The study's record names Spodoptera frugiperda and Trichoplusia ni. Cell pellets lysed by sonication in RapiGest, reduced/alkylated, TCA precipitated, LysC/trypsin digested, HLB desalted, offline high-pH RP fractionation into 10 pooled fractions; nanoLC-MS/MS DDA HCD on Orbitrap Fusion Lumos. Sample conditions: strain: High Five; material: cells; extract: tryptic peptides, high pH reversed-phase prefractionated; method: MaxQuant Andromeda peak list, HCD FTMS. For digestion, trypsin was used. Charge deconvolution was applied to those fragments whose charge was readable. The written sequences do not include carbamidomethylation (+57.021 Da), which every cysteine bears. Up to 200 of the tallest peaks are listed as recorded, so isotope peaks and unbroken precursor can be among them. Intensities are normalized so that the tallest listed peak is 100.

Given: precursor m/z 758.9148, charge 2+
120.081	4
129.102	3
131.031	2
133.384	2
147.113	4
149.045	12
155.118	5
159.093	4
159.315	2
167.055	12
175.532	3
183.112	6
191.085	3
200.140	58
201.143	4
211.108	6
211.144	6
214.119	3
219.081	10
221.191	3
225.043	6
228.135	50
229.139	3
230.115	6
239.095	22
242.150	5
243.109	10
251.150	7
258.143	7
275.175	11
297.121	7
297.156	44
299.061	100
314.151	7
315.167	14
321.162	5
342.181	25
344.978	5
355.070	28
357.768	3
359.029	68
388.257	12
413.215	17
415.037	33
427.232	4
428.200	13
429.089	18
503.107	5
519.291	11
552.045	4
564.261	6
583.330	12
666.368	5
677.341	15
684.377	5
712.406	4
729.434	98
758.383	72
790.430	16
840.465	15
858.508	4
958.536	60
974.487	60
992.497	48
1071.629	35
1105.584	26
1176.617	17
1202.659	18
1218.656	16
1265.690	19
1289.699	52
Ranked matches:
#1 NLSMITQPLMLQK (0.99)
Modifications: none | Calculated monoisotopic mass: 1515.8153 Da | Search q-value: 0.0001 | Source protein: Extended synaptotagmin-2-A isoform X1 (LOC113492714, A0A7E5VCV0) | Position in protein: 542-554 | Taxon: Trichoplusia ni | Precursor neutral mass: 1515.815 Da | Order not fixed by the main ion series: N1-L2, T6-Q7, P8-L9
Fragment assignments: y1 +K at 147.113 | y2 +Q at 275.175 | y3 +L at 388.257 | y4 +M at 519.291 | y6 +PL at 729.434 | y8 +TQ at 958.536 | y9 +I at 1071.629 | y10 +M at 1202.659 | y11 +S at 1289.699 | b2 +NL at 228.135 | b3 +S at 315.167 | y1-H2O at 129.102 | y2-NH3 at 258.143 | y6-NH3 at 712.406 | y7-NH3 at 840.465 | b2-NH3 at 211.108 | b3-H2O at 297.156 | b4-H2O at 428.200 | a2 at 200.140 | int SM-CO at 191.085 | int PL at 211.144 | int SM at 219.081 | int TQ at 230.115 | int LQ at 242.150 | int PLMLQ at 583.330 | a2 13C at 201.143 | b2 13C at 229.139